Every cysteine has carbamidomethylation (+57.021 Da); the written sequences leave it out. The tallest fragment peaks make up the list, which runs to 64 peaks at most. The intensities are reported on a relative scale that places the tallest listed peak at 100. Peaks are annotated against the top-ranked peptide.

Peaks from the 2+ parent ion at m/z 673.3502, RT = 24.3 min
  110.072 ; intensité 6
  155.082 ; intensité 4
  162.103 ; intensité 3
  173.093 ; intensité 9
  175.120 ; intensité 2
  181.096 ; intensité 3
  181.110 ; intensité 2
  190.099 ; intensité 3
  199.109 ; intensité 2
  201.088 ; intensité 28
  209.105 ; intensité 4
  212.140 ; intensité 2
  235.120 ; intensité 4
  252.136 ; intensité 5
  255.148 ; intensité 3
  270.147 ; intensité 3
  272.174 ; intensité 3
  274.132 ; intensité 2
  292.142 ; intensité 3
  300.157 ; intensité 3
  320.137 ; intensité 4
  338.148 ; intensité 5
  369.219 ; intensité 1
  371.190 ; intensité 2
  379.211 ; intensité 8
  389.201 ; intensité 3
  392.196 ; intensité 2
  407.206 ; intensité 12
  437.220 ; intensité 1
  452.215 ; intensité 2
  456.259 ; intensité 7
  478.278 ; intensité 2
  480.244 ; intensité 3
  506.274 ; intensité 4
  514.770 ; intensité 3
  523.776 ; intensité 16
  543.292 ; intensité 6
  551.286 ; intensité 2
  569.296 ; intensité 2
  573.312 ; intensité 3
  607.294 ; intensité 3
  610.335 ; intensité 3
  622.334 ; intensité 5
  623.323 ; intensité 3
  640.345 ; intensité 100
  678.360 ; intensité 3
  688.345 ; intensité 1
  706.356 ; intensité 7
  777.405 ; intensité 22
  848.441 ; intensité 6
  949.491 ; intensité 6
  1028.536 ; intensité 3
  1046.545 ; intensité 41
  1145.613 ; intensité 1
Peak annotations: 110.072 immonium H, 173.093 a2, 175.120 y1, 181.110 internal AH-28, 199.109 internal PT, 201.088 b2, 209.105 internal AH, 235.120 internal HP, 252.136 internal PTA-18, 255.148 y2-17, 270.147 internal PTA, 272.174 y2, 300.157 b3, 369.219 internal VPTA, 407.206 internal PTAH, 456.259 y4, 480.244 b5-18, 514.770 y10-18^2, 523.776 y10^2, 543.292 y5, 551.286 b6-18, 569.296 b6, 573.312 y11^2, 622.334 y6-18, 623.323 y6-17, 640.345 y6, 678.360 a7, 688.345 b7-18, 706.356 b7, 777.405 y7, 848.441 y8, 949.491 y9, 1028.536 y10-18, 1046.545 y10, 1145.613 y11
Proposed peptides:
- AEVPTAHPSPSPR: 0.99
Modified residues: none
Chemical formula: C58H92N18O19
Precursor mass error: +5.4 ppm
Matched intensity: 85%
Stretches of unproven order: A1-E2, P10-S11

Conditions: The analysed material came from Homo sapiens. Proteins were proteolysed with trypsin. Dissociation method: HCD.